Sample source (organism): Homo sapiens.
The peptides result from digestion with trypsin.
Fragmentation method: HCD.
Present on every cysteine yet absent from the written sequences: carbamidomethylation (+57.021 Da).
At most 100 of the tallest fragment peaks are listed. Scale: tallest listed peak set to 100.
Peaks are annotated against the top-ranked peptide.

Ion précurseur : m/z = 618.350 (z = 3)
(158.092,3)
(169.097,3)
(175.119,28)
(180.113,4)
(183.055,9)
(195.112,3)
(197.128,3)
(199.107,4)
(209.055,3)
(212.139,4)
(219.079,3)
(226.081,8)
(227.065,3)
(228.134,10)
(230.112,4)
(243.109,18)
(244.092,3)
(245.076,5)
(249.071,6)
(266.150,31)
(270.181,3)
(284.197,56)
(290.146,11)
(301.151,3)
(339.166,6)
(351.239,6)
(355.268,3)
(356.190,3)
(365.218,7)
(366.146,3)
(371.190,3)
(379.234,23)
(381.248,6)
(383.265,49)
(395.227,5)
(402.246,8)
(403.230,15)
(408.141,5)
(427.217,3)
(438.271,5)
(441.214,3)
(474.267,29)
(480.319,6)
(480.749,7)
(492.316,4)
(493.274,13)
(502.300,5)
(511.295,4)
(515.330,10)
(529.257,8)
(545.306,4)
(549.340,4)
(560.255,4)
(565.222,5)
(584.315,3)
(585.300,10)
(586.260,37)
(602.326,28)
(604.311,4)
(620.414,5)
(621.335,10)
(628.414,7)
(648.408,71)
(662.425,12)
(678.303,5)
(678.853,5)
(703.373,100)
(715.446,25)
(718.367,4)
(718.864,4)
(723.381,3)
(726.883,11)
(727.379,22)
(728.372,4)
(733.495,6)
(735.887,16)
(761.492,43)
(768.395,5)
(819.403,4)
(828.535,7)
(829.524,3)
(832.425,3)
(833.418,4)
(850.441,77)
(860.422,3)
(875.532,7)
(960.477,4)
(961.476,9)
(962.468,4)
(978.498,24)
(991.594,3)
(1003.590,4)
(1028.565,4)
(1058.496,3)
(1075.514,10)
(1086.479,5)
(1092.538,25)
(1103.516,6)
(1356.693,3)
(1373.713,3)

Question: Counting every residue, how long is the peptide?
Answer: Its length is 16 residues.

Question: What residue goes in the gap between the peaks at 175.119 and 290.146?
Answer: It works out to 115.027, which fits aspartate (D) (residue mass 115.027).

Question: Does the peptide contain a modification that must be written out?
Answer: Yes. What should be reported: acetylation on the N-terminus.

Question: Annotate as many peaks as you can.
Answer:
  175.12 y1 +R
  290.15 y2 +D
  403.23 y3 +L
  474.27 y4 +A
  602.33 y5 +Q
  703.37 y6 +T
  850.44 y7 +F
  978.50 y8 +Q
  1092.54 y9 +N
  1373.71 y12 +PAI
  735.89 y13(2+) +P
  284.20 b2 +[Acetyl]-LK
  383.27 b3 +V
  480.32 b4 +P
  648.41 b6 +PA
  761.49 b7 +I
  381.25 b7(2+)
  875.53 b8 +N
  438.27 b8(2+)
  1003.59 b9 +Q
  502.30 b9(2+)
  158.09 y1-NH3
  584.32 y5-H2O
  585.30 y5-NH3
  832.43 y7-H2O
  833.42 y7-NH3
  961.48 y8-NH3
  480.75 y8-H2O(2+)
  1075.51 y9-NH3
  1356.69 y12-NH3
  678.85 y12-NH3(2+)
  726.88 y13-H2O(2+)
  727.38 y13-NH3(2+)
  355.27 a3
  620.41 a6
  733.50 a7
  169.10 PA internal
  195.11 PP internal
  197.13 VP internal
  228.13 IN internal
  230.11 TQ internal
  243.11 NQ internal
  266.15 PPA internal
  301.15 TQA internal
  356.19 INQ internal
  365.22 VPPA internal
  379.23 PPAI internal
  493.27 PPAIN internal
  621.34 PPAINQ internal

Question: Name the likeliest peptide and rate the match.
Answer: [Acetyl]-LKVPPAINQFTQALDR
ID confidence: near certain

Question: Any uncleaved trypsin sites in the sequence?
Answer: Yes, 1; the enzyme did not cut after K2.